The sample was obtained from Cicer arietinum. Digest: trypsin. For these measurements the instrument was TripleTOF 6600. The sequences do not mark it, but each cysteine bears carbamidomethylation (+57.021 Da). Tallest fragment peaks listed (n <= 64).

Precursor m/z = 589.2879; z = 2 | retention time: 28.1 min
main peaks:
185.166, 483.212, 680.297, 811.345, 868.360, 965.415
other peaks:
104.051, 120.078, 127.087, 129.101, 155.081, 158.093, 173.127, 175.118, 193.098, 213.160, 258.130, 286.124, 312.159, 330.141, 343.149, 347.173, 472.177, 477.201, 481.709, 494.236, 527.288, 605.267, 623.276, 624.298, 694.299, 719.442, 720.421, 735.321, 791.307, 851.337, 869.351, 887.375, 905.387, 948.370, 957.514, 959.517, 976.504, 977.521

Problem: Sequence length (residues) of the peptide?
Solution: Length: 11 residues.

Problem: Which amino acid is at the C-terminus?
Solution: Arginine (R).

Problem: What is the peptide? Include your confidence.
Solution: VIPGMGEFGDR (0.99)

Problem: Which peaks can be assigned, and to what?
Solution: 104.051 immonium M, 120.078 immonium F, 127.087 PG-CO internal, 155.081 PG internal, 158.093 y1-NH3, 175.118 y1, 185.166 a2, 213.160 b2, 286.124 PGM internal, 330.141 y3-NH3, 347.173 y3, 477.201 y4-NH3, 483.212 y9 2+, 494.236 y4, 605.267 y5-H2O, 623.276 y5, 680.297 y6, 811.345 y7, 851.337 y8-NH3, 868.360 y8, 948.370 y9-NH3, 965.415 y9

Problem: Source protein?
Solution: Uridine kinase (LOC101494124, A0A1S2XPL5), residues 452 to 462; the same sequence is also encoded elsewhere (other genes: 1).

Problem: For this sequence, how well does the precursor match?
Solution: The theoretical value, m/z 589.2871, yields a relative error of +1.3 ppm.